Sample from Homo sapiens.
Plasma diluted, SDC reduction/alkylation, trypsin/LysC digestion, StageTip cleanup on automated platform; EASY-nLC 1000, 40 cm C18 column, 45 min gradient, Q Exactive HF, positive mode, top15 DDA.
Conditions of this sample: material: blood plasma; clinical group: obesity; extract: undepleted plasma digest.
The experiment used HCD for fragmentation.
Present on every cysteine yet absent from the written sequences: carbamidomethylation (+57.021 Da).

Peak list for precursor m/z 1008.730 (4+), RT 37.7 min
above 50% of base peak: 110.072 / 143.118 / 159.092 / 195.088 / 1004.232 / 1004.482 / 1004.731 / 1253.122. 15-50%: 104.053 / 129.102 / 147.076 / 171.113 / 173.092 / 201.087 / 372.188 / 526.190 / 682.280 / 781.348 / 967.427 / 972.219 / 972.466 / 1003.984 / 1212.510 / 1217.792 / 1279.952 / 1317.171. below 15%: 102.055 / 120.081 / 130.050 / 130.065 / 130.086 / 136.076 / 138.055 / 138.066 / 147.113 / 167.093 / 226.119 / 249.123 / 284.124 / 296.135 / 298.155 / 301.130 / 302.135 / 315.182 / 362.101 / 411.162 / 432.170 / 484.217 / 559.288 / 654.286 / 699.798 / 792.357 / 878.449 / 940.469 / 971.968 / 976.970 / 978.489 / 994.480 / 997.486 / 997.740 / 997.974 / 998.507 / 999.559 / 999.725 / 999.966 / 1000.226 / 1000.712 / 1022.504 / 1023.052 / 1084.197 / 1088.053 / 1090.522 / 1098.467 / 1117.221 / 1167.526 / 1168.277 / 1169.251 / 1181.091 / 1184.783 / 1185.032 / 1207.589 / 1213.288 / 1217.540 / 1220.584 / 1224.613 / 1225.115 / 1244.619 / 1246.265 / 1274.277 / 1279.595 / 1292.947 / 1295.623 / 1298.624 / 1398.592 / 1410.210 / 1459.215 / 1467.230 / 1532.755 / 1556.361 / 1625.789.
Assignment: HGTDDGVVWMNWKGSWYSMRKMSMKIRPFFPQQ as its M+1 isotope
Chance of being right: 0.90
Formula: C183H268N50O46S4
Explained intensity: 68%
Cleavages seen: 17 of 32
Source protein: Fibrinogen beta chain (FGB, P02675)
Position in protein: 459-491
Measured neutral mass: 4030.891 Da (M+1 peak)
Order not shown by the fragments: G6-V7, Y17-F30, P31-Q32
Peak annotations: 147.076 y1+, 372.188 y3+, 1088.053 y17++, 1181.091 y18++, 1224.613 y19++, 1253.122 y20++, 1317.171 y21++, 878.449 y21+++, 1410.210 y22++, 940.469 y22+++, 1467.230 y23++, 978.489 y23+++, 1532.755 y24++, 1625.789 y25++, 1084.197 y25+++, 1117.221 y26+++, 1169.251 y28+++, 1207.589 y29+++, 1298.624 y32+++, 195.088 b2+, 296.135 b3+, 411.162 b4+, 526.190 b5+, 682.280 b7+, 781.348 b8+, 967.427 b9+, 484.217 b9++, 1098.467 b10+, 1212.510 b11+, 1398.592 b12+, 699.798 b12++, 792.357 b14++, 1220.584 b30+++, 1295.623 b32+++, 130.050 y1-NH3+, 1244.619 y20-NH3++, 167.093 a2+, 654.286 a7+, 1003.984 parent-H2O++++, 1004.232 parent-NH3++++, 226.119 int PQ, 301.130 int NW, 315.182 int WK, 432.170 int WMN, 104.053 imm(M), 110.072 imm(H), 120.081 imm(F), 136.076 imm(Y), 159.092 imm(W), 1004.482 parent-NH3++++ isotope, 1004.731 parent-NH3++++ 2nd isotope, 1225.115 y19++ isotope